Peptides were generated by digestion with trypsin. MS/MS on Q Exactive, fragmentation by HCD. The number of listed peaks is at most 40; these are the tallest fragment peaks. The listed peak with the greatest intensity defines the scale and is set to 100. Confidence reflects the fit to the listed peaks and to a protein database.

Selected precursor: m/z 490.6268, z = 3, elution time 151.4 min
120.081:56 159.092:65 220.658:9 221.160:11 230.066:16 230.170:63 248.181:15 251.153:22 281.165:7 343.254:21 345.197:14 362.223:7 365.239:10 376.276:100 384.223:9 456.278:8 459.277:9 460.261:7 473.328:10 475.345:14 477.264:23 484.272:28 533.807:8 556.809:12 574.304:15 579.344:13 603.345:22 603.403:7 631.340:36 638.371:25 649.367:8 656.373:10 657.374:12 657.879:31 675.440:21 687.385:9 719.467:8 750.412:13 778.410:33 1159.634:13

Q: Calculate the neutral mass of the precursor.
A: 1468.859 Da, where the mass equals 3 times (m/z − 1.00728).

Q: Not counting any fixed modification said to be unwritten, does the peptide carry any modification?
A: Yes, record a TMT 6/10/11-plex tag on the N-terminus and a TMT 6/10/11-plex tag on K7.

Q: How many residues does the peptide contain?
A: 7 residues long.

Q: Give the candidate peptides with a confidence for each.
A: (tmt)-DRFFWLK(tmt)
Est. probability: 0.98

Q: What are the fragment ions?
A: imm(F) (120.08), imm(W) (159.09), whole tag (230.17), b2^2+ (251.15), b1 (345.20), y1 (376.28), b2-NH3 (484.27), b3-NH3 (631.34), y3 (675.44), b4-NH3 (778.41)

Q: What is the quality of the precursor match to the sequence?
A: Theory gives m/z 490.6272; the error is then -0.7 ppm.